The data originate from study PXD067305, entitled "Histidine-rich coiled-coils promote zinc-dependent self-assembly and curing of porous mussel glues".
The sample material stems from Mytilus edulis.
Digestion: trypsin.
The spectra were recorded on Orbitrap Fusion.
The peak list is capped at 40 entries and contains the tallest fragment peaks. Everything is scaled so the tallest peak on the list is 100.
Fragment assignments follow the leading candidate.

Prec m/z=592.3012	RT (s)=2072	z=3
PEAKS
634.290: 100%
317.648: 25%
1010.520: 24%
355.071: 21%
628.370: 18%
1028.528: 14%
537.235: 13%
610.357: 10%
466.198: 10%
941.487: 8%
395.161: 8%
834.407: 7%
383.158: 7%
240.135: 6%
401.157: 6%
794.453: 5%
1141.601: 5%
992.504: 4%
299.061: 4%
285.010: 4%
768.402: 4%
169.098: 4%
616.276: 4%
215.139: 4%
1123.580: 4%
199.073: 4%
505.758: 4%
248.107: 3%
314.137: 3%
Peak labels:
| m/z | ion |
|---|---|
| 169.098 | internal-PA |
| 240.135 | internal-PAA |
| 314.137 | internal-PSE |
| 317.648 | y(6)++ |
| 395.161 | y(3) |
| 466.198 | y(4) |
| 505.758 | b(10)-H2O++ |
| 537.235 | y(5) |
| 610.357 | b(6)-H2O |
| 616.276 | y(6)-H2O |
| 628.370 | b(6) |
| 634.290 | y(6) |
| 834.407 | y(8) |
| 941.487 | b(9) |
| 1010.520 | b(10)-H2O |
| 1028.528 | b(10) |
| 1141.601 | b(11) |
Call: KVIEGTPSESLPAAC(cm)SK
Match confidence: fairly confident, 90%
Mods: carboxymethylation on C15 | Matched intensity: 79% | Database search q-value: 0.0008 | Protein: Transgelin (MEDL_50287, A0A8S3UAI8) | Protein positions: 93-109 | Organism: Mytilus edulis | Precursor neutral mass: 1773.882 Da | Order taken from the database: K1-T6, P7-E9, C15-K17